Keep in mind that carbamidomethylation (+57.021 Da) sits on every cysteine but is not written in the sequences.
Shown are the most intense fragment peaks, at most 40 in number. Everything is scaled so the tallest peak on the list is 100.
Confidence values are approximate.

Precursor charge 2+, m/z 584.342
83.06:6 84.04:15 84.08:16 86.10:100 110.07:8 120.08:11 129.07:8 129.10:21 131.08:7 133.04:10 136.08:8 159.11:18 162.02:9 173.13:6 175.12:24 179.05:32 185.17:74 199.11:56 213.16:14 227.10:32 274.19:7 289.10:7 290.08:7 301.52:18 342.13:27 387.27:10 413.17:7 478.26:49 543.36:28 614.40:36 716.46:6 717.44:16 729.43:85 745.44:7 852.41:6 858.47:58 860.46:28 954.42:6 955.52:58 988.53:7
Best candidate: IVPEDAGVIVR
Confidence in the match: 99%
Modifications: none; Formula: C52H90N14O16; Calculated monoisotopic mass: 1166.6659 Da; Matched intensity: 72%; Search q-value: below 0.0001; Protein match: Rne/Rng family ribonuclease (OGH68_11815, A0ABY6I5J3); Position in protein: 818-828; Organism: Streptomyces peucetius
Fragment annotation: 175.12: y1 +R; 274.19: y2 +V; 387.27: y3 +I; 543.36: y5 +GV; 614.40: y6 +A; 729.43: y7 +D; 858.47: y8 +E; 955.52: y9 +P; 478.26: y9(2+); 213.16: b2 +IV; 185.17: a2; 129.07: internal AG; 199.11: internal PE-CO; 227.10: internal PE; 342.13: internal PED; 413.17: internal PEDA; 84.04: imm E-H2O; 86.10: imm L/I

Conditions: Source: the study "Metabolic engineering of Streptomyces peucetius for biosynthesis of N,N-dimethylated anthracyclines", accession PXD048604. The biological material was derived from Streptomyces peucetius subsp. caesius. Digestion of the proteins employed trypsin. The mass spectrometer used was Q Exactive HF, with HCD as the fragmentation method.